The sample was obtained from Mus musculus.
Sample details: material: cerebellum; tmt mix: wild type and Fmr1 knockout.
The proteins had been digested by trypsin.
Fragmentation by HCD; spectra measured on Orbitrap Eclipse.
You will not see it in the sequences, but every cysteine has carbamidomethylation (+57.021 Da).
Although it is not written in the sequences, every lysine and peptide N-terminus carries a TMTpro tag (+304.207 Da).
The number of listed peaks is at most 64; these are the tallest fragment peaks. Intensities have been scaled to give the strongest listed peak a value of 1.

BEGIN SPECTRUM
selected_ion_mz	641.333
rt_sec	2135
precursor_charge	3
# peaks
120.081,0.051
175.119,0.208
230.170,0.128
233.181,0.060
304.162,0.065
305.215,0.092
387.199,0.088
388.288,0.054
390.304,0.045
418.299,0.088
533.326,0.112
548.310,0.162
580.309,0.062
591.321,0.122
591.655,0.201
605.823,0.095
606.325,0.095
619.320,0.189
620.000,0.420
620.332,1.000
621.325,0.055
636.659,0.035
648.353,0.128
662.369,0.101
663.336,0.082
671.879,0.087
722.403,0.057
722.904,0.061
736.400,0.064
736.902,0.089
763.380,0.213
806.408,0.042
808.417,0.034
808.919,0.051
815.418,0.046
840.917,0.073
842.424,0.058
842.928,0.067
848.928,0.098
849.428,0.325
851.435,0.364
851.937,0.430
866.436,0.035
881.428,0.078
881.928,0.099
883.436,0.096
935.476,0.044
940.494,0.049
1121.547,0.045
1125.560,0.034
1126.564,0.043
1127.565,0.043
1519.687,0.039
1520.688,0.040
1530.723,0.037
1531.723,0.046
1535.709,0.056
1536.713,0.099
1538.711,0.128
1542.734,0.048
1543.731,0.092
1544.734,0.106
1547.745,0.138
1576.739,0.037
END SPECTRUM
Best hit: LDDDFKEM[Oxidation]ER (confidence 99%)
Share of listed intensity explained: 27%
Source protein: Endophilin-A1 (Sh3gl2, Q62420)
Position in protein: 29-38
Interpreted peaks: 120.081 imm F; 175.119 y1; 304.162 y2; 305.215 intact tag; 387.199 y3-CH4SO; 390.304 a1; 418.299 b1; 533.326 b2; 548.310 y6-CH4SO²⁺; 580.309 y6²⁺; 620.000 parent-CH4SO³⁺; 648.353 b3; 671.879 b6²⁺; 736.400 b7²⁺; 736.902 b7²⁺+i; 763.380 b4